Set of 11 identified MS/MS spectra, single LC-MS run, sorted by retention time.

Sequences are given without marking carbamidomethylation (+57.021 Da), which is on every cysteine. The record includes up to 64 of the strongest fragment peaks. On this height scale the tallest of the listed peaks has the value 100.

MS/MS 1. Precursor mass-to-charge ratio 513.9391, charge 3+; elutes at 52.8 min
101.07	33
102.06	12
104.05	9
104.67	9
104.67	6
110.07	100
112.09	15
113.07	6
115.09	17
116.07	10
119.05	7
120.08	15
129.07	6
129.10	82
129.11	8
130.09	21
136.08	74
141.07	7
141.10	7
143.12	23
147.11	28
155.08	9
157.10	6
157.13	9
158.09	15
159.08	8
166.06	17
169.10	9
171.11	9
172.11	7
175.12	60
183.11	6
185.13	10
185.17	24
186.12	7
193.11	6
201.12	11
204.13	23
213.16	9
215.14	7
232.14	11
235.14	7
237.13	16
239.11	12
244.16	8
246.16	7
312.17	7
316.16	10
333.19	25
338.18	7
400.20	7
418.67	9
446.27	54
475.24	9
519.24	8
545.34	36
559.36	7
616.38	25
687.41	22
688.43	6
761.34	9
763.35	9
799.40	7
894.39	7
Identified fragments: 175.12 -> y(1) +R, 232.14 -> y(2) +G, 333.19 -> y(3) +T, 446.27 -> y(4) +I, 545.34 -> y(5) +V, 616.38 -> y(6) +A, 687.41 -> y(7) +A, 237.13 -> b(2) +VH, 338.18 -> b(3) +T, 475.24 -> b(4) +H, 158.09 -> y(1)-17, 316.16 -> y(3)-17, 141.07 -> int. TG-18, 143.12 -> int. AV-28, 159.08 -> int. TG, 171.11 -> int. AV, 185.17 -> int. VI-28, 213.16 -> int. VI, 215.14 -> int. IT, 239.11 -> int. HT, 101.07 -> imm Q, 110.07 -> imm H, 112.09 -> imm R-17, 129.11 -> imm R, 136.08 -> imm Y
Putative IDs:
* VHTHYSQAAVITGR - 99%
Mods: none

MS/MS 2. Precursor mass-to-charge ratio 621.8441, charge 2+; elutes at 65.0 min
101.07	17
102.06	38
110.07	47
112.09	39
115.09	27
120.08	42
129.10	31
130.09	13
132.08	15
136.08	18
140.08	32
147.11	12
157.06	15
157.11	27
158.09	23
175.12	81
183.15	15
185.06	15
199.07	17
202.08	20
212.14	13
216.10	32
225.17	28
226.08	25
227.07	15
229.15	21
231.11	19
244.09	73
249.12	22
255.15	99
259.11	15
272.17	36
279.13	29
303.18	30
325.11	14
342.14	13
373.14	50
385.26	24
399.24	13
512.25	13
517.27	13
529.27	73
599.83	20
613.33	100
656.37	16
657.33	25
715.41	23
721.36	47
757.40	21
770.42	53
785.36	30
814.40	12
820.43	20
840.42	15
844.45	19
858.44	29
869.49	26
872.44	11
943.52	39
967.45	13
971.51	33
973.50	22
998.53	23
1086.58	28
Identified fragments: 175.12 -> y(1) +R, 272.17 -> y(2) +P, 385.26 -> y(3) +L, 715.41 -> y(7), 844.45 -> y(8) +E, 973.50 -> y(9) +E, 1086.58 -> y(10) +L, 399.24 -> b(3) +RLE, 858.44 -> b(8), 971.51 -> b(9) +L, 157.11 -> y(1)-18, 158.09 -> y(1)-17, 255.15 -> y(2)-17, 840.42 -> b(8)-18, 943.52 -> a(9), 613.33 -> precursor-17^2, 102.06 -> imm E, 112.09 -> imm R-17
Putative IDs:
* RLEETGATLPR - 99%
Mods: none

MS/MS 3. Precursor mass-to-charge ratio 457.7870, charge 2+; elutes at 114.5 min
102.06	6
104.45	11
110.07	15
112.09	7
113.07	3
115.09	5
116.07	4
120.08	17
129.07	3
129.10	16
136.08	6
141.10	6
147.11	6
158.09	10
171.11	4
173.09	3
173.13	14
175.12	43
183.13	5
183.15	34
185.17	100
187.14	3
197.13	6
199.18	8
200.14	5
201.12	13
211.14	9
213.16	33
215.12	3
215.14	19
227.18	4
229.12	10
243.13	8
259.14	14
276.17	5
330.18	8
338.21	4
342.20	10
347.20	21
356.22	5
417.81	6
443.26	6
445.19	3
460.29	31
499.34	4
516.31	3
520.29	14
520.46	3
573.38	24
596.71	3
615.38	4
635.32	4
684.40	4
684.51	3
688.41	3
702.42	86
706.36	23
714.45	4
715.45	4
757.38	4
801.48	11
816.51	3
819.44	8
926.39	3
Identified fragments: 175.12 -> y(1) +R, 276.17 -> y(2) +T, 347.20 -> y(3) +A, 460.29 -> y(4) +I, 573.38 -> y(5) +I, 702.42 -> y(6) +E, 801.48 -> y(7) +V, 213.16 -> b(2) +LV, 342.20 -> b(3) +E, 158.09 -> y(1)-17, 259.14 -> y(2)-17, 330.18 -> y(3)-17, 443.26 -> y(4)-17, 684.40 -> y(6)-18, 185.17 -> a(2), 173.09 -> int. AT, 199.18 -> int. II-28, 201.12 -> int. VE-28, 215.14 -> int. EI-28, 227.18 -> int. II, 229.12 -> int. VE, 243.13 -> int. EI, 338.21 -> int. EII-18, 356.22 -> int. EII, 102.06 -> imm E, 112.09 -> imm R-17
Putative IDs:
* LVEIIATR - 99%
Mods: none

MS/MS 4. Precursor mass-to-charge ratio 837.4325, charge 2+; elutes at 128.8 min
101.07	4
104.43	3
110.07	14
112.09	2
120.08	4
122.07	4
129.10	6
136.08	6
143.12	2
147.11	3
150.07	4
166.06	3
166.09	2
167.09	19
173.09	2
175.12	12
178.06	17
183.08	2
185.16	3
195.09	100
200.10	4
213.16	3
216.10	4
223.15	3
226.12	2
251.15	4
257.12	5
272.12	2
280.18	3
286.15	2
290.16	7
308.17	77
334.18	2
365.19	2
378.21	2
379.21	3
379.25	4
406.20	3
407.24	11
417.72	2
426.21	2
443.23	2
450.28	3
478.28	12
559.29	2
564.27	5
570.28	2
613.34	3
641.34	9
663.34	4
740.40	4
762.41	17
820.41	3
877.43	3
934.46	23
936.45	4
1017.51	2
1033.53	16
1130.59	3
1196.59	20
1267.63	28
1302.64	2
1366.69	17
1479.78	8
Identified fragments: 175.12 -> y(1) +R, 406.20 -> y(4) +GSS, 564.27 -> y(6) +GT, 663.34 -> y(7) +V, 762.41 -> y(8) +V, 877.43 -> y(9) +D, 934.46 -> y(10) +G, 1033.53 -> y(11) +V, 1196.59 -> y(12) +Y, 1267.63 -> y(13) +A, 1366.69 -> y(14) +V, 1479.78 -> y(15) +L, 195.09 -> b(2) +GH, 308.17 -> b(3) +L, 407.24 -> b(4) +V, 478.28 -> b(5) +A, 641.34 -> b(6) +Y, 740.40 -> b(7) +V, 290.16 -> b(3)-18, 167.09 -> a(2), 280.18 -> a(3), 379.25 -> a(4), 450.28 -> a(5), 613.34 -> a(6), 185.16 -> int. LV-28, 213.16 -> int. LV, 216.10 -> int. GTG, 223.15 -> int. HL-28, 251.15 -> int. HL, 272.12 -> int. VGD, 110.07 -> imm H, 112.09 -> imm R-17, 136.08 -> imm Y
Putative IDs:
* GHLVAYVGDVVGTGSSR - 99%
Mods: none

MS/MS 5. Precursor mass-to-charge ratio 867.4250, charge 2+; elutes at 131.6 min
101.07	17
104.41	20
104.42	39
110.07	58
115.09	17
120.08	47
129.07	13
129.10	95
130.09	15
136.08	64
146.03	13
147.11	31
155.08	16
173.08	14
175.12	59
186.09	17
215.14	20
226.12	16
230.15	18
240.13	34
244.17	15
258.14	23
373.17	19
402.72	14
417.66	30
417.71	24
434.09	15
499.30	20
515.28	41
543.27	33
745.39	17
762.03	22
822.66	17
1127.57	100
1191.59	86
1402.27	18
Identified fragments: 175.12 -> y(1) +R, 499.30 -> y(4) +PNL, 1191.59 -> y(10), 258.14 -> b(2) +KE, 373.17 -> b(3) +D, 543.27 -> b(5) +GL, 745.39 -> y(6)-64, 1127.57 -> y(10)-64, 240.13 -> b(2)-18, 230.15 -> a(2), 515.28 -> a(5), 136.08 -> imm Y
Putative IDs:
* KEDGLPVADM(ox)YPNLR - 90%
Mods: oxidation on M10

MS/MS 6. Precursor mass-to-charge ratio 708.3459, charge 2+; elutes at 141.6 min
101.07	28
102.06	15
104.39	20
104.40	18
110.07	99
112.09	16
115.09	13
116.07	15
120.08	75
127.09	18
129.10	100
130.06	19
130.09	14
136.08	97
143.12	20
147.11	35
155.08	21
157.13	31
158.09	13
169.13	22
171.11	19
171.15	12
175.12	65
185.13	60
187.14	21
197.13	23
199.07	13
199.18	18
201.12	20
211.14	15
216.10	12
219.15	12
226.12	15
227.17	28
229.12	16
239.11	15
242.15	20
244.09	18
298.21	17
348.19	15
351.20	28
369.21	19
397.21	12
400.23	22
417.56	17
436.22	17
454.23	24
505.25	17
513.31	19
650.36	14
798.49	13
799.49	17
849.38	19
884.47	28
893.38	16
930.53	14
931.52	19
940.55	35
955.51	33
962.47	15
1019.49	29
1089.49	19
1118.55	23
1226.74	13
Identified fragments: 175.12 -> y(1) +R, 505.25 -> y(4) +SWG, 849.38 -> y(7) +QSE, 962.47 -> y(8) +L, 1019.49 -> y(9) +G, 397.21 -> b(4), 454.23 -> b(5) +G, 158.09 -> y(1)-17, 436.22 -> b(5)-18, 155.08 -> a(2), 369.21 -> a(4), 101.07 -> imm Q, 102.06 -> imm E, 112.09 -> imm R-17
Putative IDs:
* (pyro)-QATIGLQSESWGR - 90%
Mods: cyclisation to pyroglutamate on the N-terminus
Likely also present: IALYAYAHLPQR (2+), giving 185.13 -> b(2), 298.21 -> b(3), 400.23 -> y(3), 513.31 -> y(4), 955.51 -> y(8)

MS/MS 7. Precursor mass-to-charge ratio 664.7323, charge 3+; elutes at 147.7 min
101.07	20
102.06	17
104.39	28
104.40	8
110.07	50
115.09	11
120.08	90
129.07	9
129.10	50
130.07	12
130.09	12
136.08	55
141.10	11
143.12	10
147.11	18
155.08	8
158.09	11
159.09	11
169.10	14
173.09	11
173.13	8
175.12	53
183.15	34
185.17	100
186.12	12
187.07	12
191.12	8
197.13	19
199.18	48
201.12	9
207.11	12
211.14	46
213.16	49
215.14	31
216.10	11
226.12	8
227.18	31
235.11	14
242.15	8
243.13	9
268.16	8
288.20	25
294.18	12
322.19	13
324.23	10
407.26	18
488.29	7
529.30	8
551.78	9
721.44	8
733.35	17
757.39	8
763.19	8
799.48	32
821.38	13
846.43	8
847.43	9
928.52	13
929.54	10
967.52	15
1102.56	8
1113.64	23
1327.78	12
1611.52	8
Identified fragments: 175.12 -> y(1) +R, 488.29 -> y(4) +ANK, 799.48 -> y(7) +PTL, 928.52 -> y(8) +E, 1113.64 -> y(10) +GK, 1327.78 -> y(12) +TL, 213.16 -> b(2) +VI, 158.09 -> y(1)-17, 185.17 -> a(2), 324.23 -> int. PLI, 102.06 -> imm E
Putative IDs:
* VIEPLITLGKEPTLANKR - 90%
Mods: none

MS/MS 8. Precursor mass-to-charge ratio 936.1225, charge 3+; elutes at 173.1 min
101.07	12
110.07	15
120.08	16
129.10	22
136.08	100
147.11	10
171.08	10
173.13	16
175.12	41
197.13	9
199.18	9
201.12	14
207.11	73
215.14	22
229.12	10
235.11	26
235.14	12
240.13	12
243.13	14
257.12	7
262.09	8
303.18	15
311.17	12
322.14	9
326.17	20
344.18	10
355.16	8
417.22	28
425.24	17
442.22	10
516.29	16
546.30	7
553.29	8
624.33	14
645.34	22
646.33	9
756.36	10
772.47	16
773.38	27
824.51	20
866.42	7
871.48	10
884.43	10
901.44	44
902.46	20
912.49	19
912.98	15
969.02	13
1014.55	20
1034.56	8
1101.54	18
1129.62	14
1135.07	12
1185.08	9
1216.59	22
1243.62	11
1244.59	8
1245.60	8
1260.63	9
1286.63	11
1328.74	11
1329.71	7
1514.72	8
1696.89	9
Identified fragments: 175.12 -> y(1) +R, 546.30 -> y(5), 772.47 -> y(7) +LL, 1129.62 -> y(10) +DLE, 1328.74 -> y(12) +AK, 912.49 -> y(17)^2, 969.02 -> y(18)^2 +L, 1034.56 -> y(19)^2 +M, 1135.07 -> y(21)^2 +SN, 1286.63 -> y(24)^2 +STD, 235.11 -> b(2) +AY, 322.14 -> b(3) +S, 207.11 -> a(2), 110.07 -> imm H, 136.08 -> imm Y
Putative IDs:
* AYSTDSNMLGATHEAKDLELLNSGIR - 90%
Mods: none

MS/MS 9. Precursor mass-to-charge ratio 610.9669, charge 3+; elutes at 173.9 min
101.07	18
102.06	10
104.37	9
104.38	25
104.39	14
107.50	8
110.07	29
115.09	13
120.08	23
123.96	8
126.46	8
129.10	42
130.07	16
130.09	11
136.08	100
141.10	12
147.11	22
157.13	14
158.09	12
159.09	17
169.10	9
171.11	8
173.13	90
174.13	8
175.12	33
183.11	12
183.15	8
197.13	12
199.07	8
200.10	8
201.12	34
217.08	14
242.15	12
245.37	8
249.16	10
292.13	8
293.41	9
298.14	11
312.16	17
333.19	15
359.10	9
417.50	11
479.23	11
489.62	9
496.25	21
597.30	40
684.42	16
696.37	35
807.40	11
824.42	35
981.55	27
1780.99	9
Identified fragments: 175.12 -> y(1) +R, 333.19 -> y(3) +GT, 496.25 -> y(4) +Y, 597.30 -> y(5) +T, 696.37 -> y(6) +V, 824.42 -> y(7) +Q, 201.12 -> b(2) +SL, 158.09 -> y(1)-17, 479.23 -> y(4)-17, 807.40 -> y(7)-17, 183.11 -> b(2)-18, 312.16 -> b(3)-18, 173.13 -> a(2), 199.07 -> int. ES-18, 217.08 -> int. ES, 242.15 -> int. IQ, 292.13 -> int. GYA, 101.07 -> imm Q, 102.06 -> imm E, 136.08 -> imm Y, 174.13 -> a(2)+i
Putative IDs:
* SLESDGYAAIQVTYGTR - 90%
Mods: none

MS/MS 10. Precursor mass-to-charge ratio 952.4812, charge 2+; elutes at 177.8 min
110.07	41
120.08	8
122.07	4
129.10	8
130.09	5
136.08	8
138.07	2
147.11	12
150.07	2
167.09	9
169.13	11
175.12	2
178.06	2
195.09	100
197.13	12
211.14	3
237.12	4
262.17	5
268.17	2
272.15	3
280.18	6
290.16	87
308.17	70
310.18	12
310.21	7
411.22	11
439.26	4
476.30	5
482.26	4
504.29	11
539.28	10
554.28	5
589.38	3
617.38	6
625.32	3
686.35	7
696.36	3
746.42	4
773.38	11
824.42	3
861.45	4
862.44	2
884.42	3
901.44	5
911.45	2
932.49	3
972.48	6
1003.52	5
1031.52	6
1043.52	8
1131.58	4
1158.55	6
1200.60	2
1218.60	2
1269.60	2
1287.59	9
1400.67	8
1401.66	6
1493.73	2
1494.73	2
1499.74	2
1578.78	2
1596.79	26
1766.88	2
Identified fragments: 147.11 -> y(1) +K, 310.18 -> y(2) +Y, 411.22 -> y(3) +T, 482.26 -> y(4) +A, 539.28 -> y(5) +G, 686.35 -> y(6) +F, 773.38 -> y(7) +S, 901.44 -> y(8) +Q, 972.48 -> y(9) +A, 1043.52 -> y(10) +A, 1158.55 -> y(11) +D, 1287.59 -> y(12) +E, 1400.67 -> y(13) +I, 1499.74 -> y(14) +V, 1596.79 -> y(15) +P, 195.09 -> b(2) +HG, 308.17 -> b(3) +L, 504.29 -> b(5) +PV, 617.38 -> b(6) +I, 746.42 -> b(7) +E, 861.45 -> b(8) +D, 932.49 -> b(9) +A, 1003.52 -> b(10) +A, 1131.58 -> b(11) +Q, 1493.73 -> b(15), 129.10 -> y(1)-18, 130.09 -> y(1)-17, 884.42 -> y(8)-17, 1578.78 -> y(15)-18, 290.16 -> b(3)-18, 1200.60 -> b(12)-18, 167.09 -> a(2), 280.18 -> a(3), 476.30 -> a(5), 589.38 -> a(6), 169.13 -> int. PV-28, 197.13 -> int. PV, 211.14 -> int. LP, 268.17 -> int. GLP, 310.21 -> int. LPV, 439.26 -> int. PVIE, 554.28 -> int. PVIED, 625.32 -> int. PVIEDA, 110.07 -> imm H, 120.08 -> imm F, 136.08 -> imm Y, 1494.73 -> b(15)+i
Putative IDs:
* HGLPVIEDAAQSFGATYK - 99%
Mods: none

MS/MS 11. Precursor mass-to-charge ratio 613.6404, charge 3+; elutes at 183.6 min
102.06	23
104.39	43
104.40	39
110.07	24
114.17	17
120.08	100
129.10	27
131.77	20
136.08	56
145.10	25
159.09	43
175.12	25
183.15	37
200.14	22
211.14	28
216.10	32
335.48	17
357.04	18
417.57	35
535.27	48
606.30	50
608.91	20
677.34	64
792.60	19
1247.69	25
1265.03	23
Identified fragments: 175.12 -> y(1) +R, 535.27 -> y(4) +ICS, 606.30 -> y(5) +A, 677.34 -> y(6) +A, 216.10 -> b(2) +NT, 102.06 -> imm E, 136.08 -> imm Y
Putative IDs:
* NTNVYLGSAELAAICSR - 90%
Mods: only the fixed ones

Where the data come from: Species sampled: Bordetella bronchiseptica. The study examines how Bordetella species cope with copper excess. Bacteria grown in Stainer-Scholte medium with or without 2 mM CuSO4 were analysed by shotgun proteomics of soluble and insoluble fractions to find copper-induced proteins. Sample details: material: cells; medium: Stainer-Scholte medium. Protease used: trypsin. Tandem mass spectra were obtained on Q Exactive.